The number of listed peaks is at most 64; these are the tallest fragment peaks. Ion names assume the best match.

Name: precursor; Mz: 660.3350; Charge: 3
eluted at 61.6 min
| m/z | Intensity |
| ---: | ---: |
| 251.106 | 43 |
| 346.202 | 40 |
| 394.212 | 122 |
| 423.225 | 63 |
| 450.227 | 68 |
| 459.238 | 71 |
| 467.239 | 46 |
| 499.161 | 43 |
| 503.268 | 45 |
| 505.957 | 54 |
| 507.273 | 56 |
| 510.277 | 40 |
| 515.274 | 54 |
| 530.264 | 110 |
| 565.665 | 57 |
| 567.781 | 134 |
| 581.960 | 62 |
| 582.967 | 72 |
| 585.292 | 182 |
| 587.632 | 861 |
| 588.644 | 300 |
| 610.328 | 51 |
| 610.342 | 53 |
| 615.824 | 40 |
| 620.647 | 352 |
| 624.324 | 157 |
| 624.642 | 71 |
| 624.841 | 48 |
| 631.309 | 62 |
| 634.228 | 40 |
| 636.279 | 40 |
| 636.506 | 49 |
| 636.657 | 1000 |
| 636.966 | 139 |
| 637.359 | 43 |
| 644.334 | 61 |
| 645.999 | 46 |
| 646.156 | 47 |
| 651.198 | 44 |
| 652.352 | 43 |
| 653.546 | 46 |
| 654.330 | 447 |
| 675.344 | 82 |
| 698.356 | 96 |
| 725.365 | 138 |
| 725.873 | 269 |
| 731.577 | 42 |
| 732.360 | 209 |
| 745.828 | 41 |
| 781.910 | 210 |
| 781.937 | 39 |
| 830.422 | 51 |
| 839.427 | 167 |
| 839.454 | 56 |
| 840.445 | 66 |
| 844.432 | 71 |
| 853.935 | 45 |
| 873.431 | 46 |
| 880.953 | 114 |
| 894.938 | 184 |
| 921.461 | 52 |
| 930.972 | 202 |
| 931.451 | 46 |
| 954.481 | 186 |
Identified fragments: 394.212 = b7 2+, 423.225 = y7 2+, 530.264 = b5, 567.781 = b10 2+, 585.292 = y5, 587.632 = y15 3+, 624.324 = b11 2+, 631.309 = b6, 636.657 = y16 3+, 654.330 = p-H2O 3+, 725.365 = y12 2+, 732.360 = y6, 781.910 = y13 2+, 830.422 = y14-H2O 2+, 839.427 = y14 2+, 880.953 = y15 2+, 954.481 = y16 2+
Suggested sequence: AFT[Dehydrated]DLTRPYSLFSYSTK (65%) / AFTD[Dehydrated]LTRPYSLFSYSTK (25%)
Taxon: Bos taurus
Precursor neutral mass: 1977.983 Da

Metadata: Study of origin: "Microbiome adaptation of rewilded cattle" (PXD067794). Species: Bos taurus. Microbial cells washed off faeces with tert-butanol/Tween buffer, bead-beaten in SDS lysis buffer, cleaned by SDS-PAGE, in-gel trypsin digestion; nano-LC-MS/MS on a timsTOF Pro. Sample conditions: material: feces; setting: rewilded free-ranging herd, forest and coastal foraging; extract: microbial cell protein, in-gel tryptic digest. The proteins were cleaved with trypsin. Instrument for these spectra: timsTOF Pro.